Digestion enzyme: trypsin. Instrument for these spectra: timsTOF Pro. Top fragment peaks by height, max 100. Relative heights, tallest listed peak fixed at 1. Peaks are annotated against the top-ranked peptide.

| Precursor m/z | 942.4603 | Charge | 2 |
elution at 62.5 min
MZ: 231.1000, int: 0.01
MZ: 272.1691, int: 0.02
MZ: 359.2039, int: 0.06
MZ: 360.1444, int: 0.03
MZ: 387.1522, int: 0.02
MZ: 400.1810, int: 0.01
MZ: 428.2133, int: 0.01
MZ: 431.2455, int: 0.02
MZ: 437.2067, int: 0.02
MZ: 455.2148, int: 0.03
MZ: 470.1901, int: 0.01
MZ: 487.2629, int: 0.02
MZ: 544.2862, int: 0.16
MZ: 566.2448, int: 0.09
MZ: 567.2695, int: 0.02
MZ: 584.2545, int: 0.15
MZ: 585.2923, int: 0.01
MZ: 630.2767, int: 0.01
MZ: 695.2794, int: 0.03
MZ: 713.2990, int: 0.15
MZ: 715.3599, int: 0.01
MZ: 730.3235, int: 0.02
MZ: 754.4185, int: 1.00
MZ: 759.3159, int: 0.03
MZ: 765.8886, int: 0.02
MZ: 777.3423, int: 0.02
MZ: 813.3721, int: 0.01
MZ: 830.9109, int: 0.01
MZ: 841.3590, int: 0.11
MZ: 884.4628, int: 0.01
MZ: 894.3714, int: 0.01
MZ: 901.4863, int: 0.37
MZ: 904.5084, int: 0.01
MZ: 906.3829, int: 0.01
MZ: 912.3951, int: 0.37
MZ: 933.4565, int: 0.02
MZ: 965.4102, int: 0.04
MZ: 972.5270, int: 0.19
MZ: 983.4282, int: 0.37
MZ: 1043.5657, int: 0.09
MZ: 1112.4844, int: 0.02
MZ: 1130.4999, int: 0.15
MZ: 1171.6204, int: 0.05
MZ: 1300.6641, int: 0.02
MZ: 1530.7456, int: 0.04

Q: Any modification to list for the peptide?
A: Yes. Mods: cyclisation to pyroglutamate on the N-terminus.

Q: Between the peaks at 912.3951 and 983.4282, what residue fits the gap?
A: gap=71.0331; residue=alanine (A); residue mass=71.0371

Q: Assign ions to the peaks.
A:
| m/z | ion |
|---|---|
| 231.1000 | internal-ET |
| 272.1691 | y2 |
| 359.2039 | y3 |
| 387.1522 | internal-EEQ |
| 400.1810 | internal-EQAA |
| 437.2067 | b4-H2O |
| 455.2148 | b4 |
| 487.2629 | y5 |
| 544.2862 | y6 |
| 566.2448 | b5-H2O |
| 584.2545 | b5 |
| 695.2794 | b6-H2O |
| 713.2990 | b6 |
| 715.3599 | y14²⁺ |
| 754.4185 | y8 |
| 765.8886 | y15²⁺ |
| 841.3590 | b7 |
| 884.4628 | y9-NH3 |
| 901.4863 | y9 |
| 912.3951 | b8 |
| 933.4565 | precursor-H2O²⁺ |
| 965.4102 | b9-H2O |
| 972.5270 | y10 |
| 983.4282 | b9 |
| 1043.5657 | y11 |
| 1112.4844 | b10-H2O |
| 1130.4999 | b10 |
| 1171.6204 | y12 |
| 1300.6641 | y13 |
| 1530.7456 | y15 |

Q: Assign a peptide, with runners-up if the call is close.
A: [Gln->pyro-Glu]-QLETEEQAAFPLGGASPR
Estimated probability: 99%

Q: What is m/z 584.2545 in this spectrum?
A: Identity of m/z 584.2545: b5 - the first 5 residues (QLETE), charge 1+.

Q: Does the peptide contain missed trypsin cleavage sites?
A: Zero.

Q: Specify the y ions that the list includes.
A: y2, y3, y5, y6, y8, y9, y10, y11, y12, y13, y14 and y15.